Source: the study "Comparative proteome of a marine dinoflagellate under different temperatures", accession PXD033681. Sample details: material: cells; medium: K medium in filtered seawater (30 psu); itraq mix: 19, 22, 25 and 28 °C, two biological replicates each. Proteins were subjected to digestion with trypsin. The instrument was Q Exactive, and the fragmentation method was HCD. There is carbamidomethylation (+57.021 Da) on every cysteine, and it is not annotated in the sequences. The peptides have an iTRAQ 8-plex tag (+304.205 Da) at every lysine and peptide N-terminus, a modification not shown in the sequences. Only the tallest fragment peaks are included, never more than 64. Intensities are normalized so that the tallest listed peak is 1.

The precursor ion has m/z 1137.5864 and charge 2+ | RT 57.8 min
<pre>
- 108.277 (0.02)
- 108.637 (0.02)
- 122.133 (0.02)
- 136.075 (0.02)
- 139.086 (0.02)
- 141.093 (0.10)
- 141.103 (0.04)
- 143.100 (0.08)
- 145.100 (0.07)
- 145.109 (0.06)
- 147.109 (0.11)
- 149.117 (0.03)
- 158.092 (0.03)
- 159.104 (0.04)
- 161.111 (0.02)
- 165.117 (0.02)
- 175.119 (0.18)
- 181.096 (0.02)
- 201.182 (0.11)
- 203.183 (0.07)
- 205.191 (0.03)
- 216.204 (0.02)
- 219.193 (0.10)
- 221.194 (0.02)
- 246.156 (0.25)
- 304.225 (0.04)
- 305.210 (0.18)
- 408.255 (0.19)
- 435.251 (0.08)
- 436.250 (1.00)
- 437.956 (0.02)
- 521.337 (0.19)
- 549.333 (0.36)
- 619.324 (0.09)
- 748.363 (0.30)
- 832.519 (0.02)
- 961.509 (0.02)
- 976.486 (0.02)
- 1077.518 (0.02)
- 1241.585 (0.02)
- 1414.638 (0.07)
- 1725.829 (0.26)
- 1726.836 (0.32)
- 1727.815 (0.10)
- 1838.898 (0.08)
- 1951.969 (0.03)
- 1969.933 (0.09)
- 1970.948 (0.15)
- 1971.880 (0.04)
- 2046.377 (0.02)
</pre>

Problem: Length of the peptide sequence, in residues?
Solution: 17 residues long.

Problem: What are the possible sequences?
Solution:
#1 MLPTLSSYTLDEMLEAR | 99%

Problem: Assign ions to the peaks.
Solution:
- immonium Y, 136.075
- y1-NH3, 158.092
- y1, 175.119
- y2, 246.156
- whole tag, 305.210
- a1, 408.255
- b1, 436.250
- a2, 521.337
- b2, 549.333
- y5, 619.324
- y6, 748.363
- y8, 976.486
- y9, 1077.518
- y12, 1414.638
- y15, 1725.829
- y15+i, 1726.836
- y16, 1838.898

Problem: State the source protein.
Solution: Uncharacterized protein (PCOR1329_LOCUS34230, A0ABN9T029, Prorocentrum cordatum), residues 227 to 243 (not unique: other genes encoding it, 1).

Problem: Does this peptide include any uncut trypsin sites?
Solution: None present.